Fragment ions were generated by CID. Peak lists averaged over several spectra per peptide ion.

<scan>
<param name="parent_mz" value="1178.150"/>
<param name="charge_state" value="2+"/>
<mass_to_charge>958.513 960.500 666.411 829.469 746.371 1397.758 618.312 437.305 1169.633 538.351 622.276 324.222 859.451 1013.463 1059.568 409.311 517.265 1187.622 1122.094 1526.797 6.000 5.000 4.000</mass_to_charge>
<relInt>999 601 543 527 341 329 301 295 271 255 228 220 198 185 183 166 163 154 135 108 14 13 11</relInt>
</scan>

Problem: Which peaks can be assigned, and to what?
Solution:
517.265: y4
618.312: y5 +T
746.371: y6 +Q
859.451: y7 +L
960.500: y8 +T
1059.568: y9 +V
1187.622: y10 +Q
1397.758: y12 +PI
1526.797: y13 +E
324.222: b3 +LPL
437.305: b4 +I
538.351: b5 +T
666.411: b6 +Q
829.469: b7 +Y
958.513: b8 +E
409.311: a4
1169.633: prec-NH3^2+

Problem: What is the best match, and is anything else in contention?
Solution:
#1 LPLITQYEPIQVTLQTDQVR [0.99]